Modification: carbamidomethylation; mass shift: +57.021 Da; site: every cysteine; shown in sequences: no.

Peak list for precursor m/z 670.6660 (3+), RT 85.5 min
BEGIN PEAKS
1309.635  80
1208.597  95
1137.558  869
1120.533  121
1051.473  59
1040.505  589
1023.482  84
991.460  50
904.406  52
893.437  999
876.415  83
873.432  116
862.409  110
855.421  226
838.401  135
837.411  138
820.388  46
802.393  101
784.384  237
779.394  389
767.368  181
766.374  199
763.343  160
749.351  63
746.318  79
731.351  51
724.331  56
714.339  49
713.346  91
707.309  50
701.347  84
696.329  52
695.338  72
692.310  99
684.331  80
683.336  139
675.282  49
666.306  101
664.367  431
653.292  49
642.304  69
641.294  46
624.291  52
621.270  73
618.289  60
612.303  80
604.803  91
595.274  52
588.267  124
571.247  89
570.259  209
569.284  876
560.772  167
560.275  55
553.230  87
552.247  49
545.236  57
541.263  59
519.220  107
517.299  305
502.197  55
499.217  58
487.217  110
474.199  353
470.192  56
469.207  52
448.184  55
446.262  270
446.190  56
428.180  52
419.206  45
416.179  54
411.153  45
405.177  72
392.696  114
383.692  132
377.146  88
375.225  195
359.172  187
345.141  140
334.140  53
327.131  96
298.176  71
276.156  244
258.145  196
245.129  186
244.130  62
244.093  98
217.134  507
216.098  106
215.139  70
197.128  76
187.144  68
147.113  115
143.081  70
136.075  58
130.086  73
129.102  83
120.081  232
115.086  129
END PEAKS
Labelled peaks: [(147.113, "y1 +K"), (276.156, "y2 +E"), (375.225, "y3 +V"), (446.262, "y4 +A"), (517.299, "y5 +A"), (664.367, "y6 +F"), (779.394, "y7 +D"), (893.437, "y8 +N"), (1040.505, "y9 +F"), (1137.558, "y10 +P"), (569.284, "y10^2+"), (1208.597, "y11 +A"), (604.803, "y11^2+"), (1309.635, "y12 +T"), (143.081, "b2 +AA"), (244.130, "b3 +T"), (487.217, "b5 +NE"), (588.267, "b6 +T"), (701.347, "b7 +L"), (802.393, "b8 +T"), (873.432, "b9 +A"), (129.102, "y1-H2O"), (130.086, "y1-NH3"), (258.145, "y2-H2O"), (876.415, "y8-NH3"), (1023.482, "y9-NH3"), (1120.533, "y10-NH3"), (560.275, "y10-H2O^2+"), (560.772, "y10-NH3^2+"), (469.207, "b5-H2O"), (470.192, "b5-NH3"), (683.336, "b7-H2O"), (784.384, "b8-H2O"), (855.421, "b9-H2O"), (115.086, "a2"), (187.144, "internal-TL-CO"), (197.128, "internal-TL-H2O"), (215.139, "internal-TL"), (216.098, "internal-TN"), (217.134, "internal-PF-CO"), (244.093, "internal-NE"), (245.129, "internal-PF"), (327.131, "internal-TNE-H2O"), (334.140, "internal-DFA"), (345.141, "internal-TNE"), (359.172, "internal-PFN"), (377.146, "internal-FND"), (405.177, "internal-DFAA"), (416.179, "internal-ATNE"), (446.190, "internal-TNET"), (448.184, "internal-NDFA"), (474.199, "internal-PFND"), (621.270, "internal-PFNDF"), (120.081, "immonium F")]
Best match: AATNETLTAPFNDFAAVEK, near certain
Mods: none
Molecular formula: C89H136N22O31
Error: +1.0 ppm
Backbone bonds with an ion: 16 of 18
Organism: Pisum sativum
Order taken from the database: N4-E5

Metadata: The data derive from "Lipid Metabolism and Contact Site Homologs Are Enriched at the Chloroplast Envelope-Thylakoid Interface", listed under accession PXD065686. Taxon: Lathyrus oleraceus. Sample details: material: chloroplast membrane fraction; extract: sucrose gradient membrane fraction, in-gel tryptic digest. The proteins were cleaved with trypsin. Instrument used: Orbitrap Eclipse.